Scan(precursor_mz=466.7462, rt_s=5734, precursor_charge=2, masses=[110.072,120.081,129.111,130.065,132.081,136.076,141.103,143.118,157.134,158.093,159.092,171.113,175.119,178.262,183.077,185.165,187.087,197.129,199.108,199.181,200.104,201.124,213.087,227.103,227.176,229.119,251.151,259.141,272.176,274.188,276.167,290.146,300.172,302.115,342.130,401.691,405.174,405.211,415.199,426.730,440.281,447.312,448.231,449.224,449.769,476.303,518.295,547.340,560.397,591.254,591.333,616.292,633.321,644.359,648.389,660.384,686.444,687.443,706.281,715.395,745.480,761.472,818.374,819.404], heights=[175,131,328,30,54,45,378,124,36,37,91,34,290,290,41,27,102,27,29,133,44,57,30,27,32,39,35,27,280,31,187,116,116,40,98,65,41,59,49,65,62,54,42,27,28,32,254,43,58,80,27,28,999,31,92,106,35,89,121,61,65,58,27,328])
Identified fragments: 175.119: y1 +R, 276.167: y2 +T, 405.211: y3 +E, 518.295: y4 +I, 633.321: y5 +D, 819.404: y6 +W, 300.172: b2 +LW, 415.199: b3 +D, 158.093: y1-NH3, 259.141: y2-NH3, 616.292: y5-NH3, 401.691: y6-NH3(2+), 272.176: a2, 201.124: DI-CO internal, 229.119: DI internal, 302.115: WD internal, 159.092: W immonium
Candidates: {"LWDIETR": 0.99}
PTMs: none; Chemical formula: C42H65N11O13; Calculated monoisotopic mass: 931.4763 Da; Error: +1.6 ppm; Intensity explained: 45%; Cleavages seen: 6 of 6; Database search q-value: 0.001; Species: Rhizobium etli; Observed mass: 931.478 Da; Residues whose order the peaks leave open: none

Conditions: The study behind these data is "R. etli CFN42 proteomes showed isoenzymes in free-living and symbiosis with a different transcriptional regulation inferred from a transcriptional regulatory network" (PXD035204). The sample under study is from Rhizobium etli CFN 42. Cells lysed in urea/CHAPS, reduced, alkylated with IAA, ethanol-precipitated, lysines chemically acetylated, trypsin-digested, SDC removed; nano-LC-MS/MS on Orbitrap, MaxQuant label-free identification. Peptides were generated by digestion with trypsin. Mass spectrometer LTQ, fragmentation HCD.